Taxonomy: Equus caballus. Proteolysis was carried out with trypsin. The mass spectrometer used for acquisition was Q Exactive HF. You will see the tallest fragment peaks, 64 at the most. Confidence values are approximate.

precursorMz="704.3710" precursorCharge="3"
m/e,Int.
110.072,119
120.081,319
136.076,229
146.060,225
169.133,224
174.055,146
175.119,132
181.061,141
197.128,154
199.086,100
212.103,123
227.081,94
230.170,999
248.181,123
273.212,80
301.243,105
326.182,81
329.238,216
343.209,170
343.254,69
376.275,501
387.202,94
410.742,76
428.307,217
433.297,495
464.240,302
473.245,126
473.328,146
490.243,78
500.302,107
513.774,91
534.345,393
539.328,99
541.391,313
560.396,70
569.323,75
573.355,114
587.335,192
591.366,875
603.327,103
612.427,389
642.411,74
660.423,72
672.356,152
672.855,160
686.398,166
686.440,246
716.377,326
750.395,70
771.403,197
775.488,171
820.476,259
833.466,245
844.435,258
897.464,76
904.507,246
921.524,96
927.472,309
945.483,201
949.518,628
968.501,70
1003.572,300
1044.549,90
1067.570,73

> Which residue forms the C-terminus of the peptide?
Arginine (R)

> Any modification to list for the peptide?
Yes (a TMT 6/10/11-plex tag on the N-terminus and oxidation on M14).

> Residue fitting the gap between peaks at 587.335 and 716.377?
They sit 129.042 apart, and that matches glutamate (E) (residue mass 129.043).

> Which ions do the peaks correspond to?
y1 at 175.119 | y3 at 343.209 | y4 at 490.243 | y5 at 603.327 | y6 at 750.395 | y7 at 897.464 | y8 at 968.501 | y9 at 1067.570 | b1 at 329.238 | b3 at 500.302 | b4 at 587.335 | b5 at 716.377 | b6 at 844.435 | b7 at 945.483 | b8 at 1044.549 | y3-NH3 at 326.182 | y5-CH4SO at 539.328 | y6-CH4SO at 686.398 | y7-CH4SO at 833.466 | y8-CH4SO at 904.507 | y9-CH4SO at 1003.572 | b4-H2O at 569.323 | b7-H2O at 927.472 | a1 at 301.243 | imm(F) at 120.081 | tag ion at 230.170

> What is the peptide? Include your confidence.
[+229.1629]-VNGSEQTVVAFFIM[+15.9949]PAR
How sure: confident

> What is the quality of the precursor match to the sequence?
The theoretical value, m/z 704.3767, yields a relative error of -8.2 ppm.

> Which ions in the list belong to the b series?
b1, b3, b4, b5, b6, b7 and b8.